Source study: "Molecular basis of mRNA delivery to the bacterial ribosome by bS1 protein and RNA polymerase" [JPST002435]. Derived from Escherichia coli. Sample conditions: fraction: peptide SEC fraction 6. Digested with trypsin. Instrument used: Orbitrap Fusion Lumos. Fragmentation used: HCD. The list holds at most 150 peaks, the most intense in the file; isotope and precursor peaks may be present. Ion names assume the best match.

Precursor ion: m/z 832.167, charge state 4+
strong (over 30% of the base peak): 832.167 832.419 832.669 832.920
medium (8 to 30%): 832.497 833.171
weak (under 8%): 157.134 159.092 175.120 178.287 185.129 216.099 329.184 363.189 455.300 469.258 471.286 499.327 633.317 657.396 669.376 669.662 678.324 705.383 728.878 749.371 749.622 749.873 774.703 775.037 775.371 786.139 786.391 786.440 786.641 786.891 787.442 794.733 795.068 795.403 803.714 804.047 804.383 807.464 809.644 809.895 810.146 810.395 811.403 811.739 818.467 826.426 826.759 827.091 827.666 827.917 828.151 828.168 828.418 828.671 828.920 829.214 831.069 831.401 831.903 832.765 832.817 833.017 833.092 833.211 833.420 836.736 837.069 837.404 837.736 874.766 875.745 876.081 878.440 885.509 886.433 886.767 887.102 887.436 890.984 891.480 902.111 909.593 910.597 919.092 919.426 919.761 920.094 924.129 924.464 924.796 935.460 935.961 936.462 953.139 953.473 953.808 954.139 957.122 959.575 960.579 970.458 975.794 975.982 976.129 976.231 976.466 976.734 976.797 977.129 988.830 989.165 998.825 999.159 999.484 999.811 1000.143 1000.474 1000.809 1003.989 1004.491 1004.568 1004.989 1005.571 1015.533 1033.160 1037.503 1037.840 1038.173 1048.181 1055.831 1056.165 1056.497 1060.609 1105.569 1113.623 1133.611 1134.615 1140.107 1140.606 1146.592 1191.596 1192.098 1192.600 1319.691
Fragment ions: y3+ +SEK at 363.189; y6+ +TQI at 705.383; y7+ +L at 818.467; y9+ +SV at 1004.568; y10+ +E at 1133.611; y11+ +W at 1319.691; y12++ +H at 728.878; y23+++ at 886.433; y24+++ +L at 924.129; y25+++ +S at 953.139; y26+++ +H at 998.825; y26++++ at 749.371; y27++++ +F at 786.139; b2+ +AL at 185.129; b4+ +FH at 469.258; b6+ +SL at 669.376; b17++ at 935.460; b18++ +H at 1003.989; b18+++ at 669.662; b20+++ +WE at 774.703; b21+++ +S at 803.714; b22+++ +V at 836.736; a2+ at 157.134; parent-H2O++++ at 827.666; parent-NH3++++ at 827.917; parent++++ at 832.167; internal QIS at 329.184; W immonium at 159.092; y26++++ iso1 at 749.622; y26++++ iso2 at 749.873; b20+++ iso1 at 775.037; b20+++ iso2 at 775.371; y27++++ iso1 at 786.391; y27++++ iso2 at 786.641; y27++++ iso3 at 786.891; b21+++ iso1 at 804.047; b21+++ iso2 at 804.383; parent-NH3++++ iso1 at 828.168; parent-NH3++++ iso2 at 828.418; parent-NH3++++ iso3 at 828.671; parent++++ iso1 at 832.419; parent++++ iso2 at 832.669; parent++++ iso3 at 832.920; b22+++ iso1 at 837.069; b22+++ iso2 at 837.404; b22+++ iso3 at 837.736; y23+++ iso1 at 886.767; y23+++ iso2 at 887.102; y23+++ iso3 at 887.436; y24+++ iso1 at 924.464; y24+++ iso2 at 924.796; b17++ iso1 at 935.961; b17++ iso2 at 936.462; y25+++ iso1 at 953.473; y25+++ iso2 at 953.808; y25+++ iso3 at 954.139; y26+++ iso1 at 999.159; y26+++ iso2 at 999.484; y26+++ iso3 at 999.811; b18++ iso1 at 1004.491; b18++ iso2 at 1004.989; y9+ iso1 at 1005.571; y10+ iso1 at 1134.615
Top candidate: ALFHSLPEMATRPDMTAHWESVLTQISEK - 0.99
Modified residues: none
Molecular formula: C147H229N39O45S2
From protein: DNA topoisomerase 3 (topB, P14294)
Precursor neutral mass: 3324.639 Da
Order taken from the database: A1-L2, P7-A17, T24-I26, S27-K29